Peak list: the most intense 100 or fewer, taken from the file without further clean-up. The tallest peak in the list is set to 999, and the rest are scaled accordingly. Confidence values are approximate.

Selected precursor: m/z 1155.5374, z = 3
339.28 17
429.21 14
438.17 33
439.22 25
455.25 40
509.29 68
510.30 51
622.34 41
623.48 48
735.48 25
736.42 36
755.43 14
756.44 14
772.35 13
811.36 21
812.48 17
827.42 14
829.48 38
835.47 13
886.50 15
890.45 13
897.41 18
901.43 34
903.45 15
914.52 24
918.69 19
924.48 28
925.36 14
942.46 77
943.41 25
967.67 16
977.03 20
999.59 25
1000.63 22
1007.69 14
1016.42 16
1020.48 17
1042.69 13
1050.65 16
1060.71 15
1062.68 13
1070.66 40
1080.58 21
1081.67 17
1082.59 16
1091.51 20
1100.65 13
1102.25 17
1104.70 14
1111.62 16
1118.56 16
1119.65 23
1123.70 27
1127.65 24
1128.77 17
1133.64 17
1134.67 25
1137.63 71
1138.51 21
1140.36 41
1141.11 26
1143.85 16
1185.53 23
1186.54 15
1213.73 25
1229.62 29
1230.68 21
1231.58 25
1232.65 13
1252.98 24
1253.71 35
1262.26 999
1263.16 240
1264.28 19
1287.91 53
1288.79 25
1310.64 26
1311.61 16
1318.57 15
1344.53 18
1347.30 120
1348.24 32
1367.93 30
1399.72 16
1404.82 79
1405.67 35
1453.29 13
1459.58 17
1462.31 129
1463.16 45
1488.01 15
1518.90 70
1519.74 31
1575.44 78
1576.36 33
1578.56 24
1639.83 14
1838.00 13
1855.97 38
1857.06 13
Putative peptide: WELLDDGIPGTEGEFFAKDLSQDTWYEFR [secure, 99%]
Modified residues: none | Formula: C160H222N36O51 | Precursor mass error: +0.5 ppm | Backbone bonds with an ion: 10 of 28 | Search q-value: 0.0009 | Neutral mass: 3463.590 Da
Peak annotations:
* 1262.26 = y21²⁺
* 1462.31 = y25²⁺
* 1347.30 = y23²⁺
* 1404.82 = y24²⁺
* 1575.44 = y27²⁺
* 942.46 = b8
* 1518.90 = y26²⁺
* 829.48 = b7
* 901.43 = y6
* 924.48 = b8-H2O
* 1134.67 = y18²⁺
* 1231.58 = y9
* 943.41 = b8+i
* 914.52 = a8
* 811.36 = b7-H2O
* 925.36 = b8-H2O+i
* 1232.65 = y9+i

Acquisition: Conditions of this sample: run type: standard; material: synthetic tryptic peptide pool. The spectra come from Orbitrap Fusion ETD, and fragmentation was by CID. MS2 resolution: low (0.5 m/z tolerance). Origin: chemical peptide synthesis.